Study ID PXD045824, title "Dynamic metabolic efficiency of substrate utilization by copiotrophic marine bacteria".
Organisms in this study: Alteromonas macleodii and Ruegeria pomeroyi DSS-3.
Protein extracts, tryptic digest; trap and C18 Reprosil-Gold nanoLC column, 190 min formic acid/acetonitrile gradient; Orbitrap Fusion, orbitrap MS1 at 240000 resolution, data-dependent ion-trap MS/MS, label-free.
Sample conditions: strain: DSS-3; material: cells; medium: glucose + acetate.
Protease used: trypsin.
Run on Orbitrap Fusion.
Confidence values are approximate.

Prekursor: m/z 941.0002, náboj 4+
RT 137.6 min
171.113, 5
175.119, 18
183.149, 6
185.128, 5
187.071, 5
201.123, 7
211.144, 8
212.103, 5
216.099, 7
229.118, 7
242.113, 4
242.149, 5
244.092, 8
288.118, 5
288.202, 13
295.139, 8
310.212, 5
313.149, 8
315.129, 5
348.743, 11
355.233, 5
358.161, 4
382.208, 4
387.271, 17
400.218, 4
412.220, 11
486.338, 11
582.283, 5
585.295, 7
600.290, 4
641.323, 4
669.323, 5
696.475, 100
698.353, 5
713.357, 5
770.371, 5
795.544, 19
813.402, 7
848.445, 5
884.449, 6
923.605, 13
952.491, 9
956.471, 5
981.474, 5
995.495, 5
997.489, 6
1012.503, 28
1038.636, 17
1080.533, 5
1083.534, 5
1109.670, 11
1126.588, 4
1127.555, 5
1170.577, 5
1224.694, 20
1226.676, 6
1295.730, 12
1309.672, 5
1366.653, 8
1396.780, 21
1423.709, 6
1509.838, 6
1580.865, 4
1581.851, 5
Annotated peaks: 696.48 = y6+, 1012.50 = b11+, 1396.78 = y13+, 1224.69 = y11+, 795.54 = y7+, 175.12 = y1+, 1038.64 = y9+, 387.27 = y3+, 288.20 = y2+, 923.61 = y8+, 1295.73 = y12+, 486.34 = y4+, 412.22 = int(PGSAV), 348.74 = y6++, 1109.67 = y10+, 313.15 = int(APGS), 244.09 = int(DQ), 211.14 = int(PI), 216.10 = int(GSA), 201.12 = int(TV), 813.40 = b8+, 229.12 = int(ID), 585.30 = b6+, 183.15 = int(PI-CO), 884.45 = b9+, 1423.71 = b16+, 185.13 = int(IA), 310.21 = int(VPI), 187.07 = int(AD), 171.11 = int(GI), 315.13 = int(ADQ), 242.15 = int(IAG), 288.12 = int(TAD), 355.23 = int(VAAI), 242.11 = int(PGS)
Peptide call: GKNDGIDIAGAPGSAVSAAEAGTVAAITADADQVPIVVIR - very likely
Mods: none
Molecular formula: C161H270N46O57
Monoisotopic mass: 3759.9643 Da
Backbone bonds with an ion: 17 of 39
Protein's organism: Ruegeria pomeroyi
Order taken from the database: G1-I6, D7-I8, G10-A11, P12-V16, S17-I27, P35-I36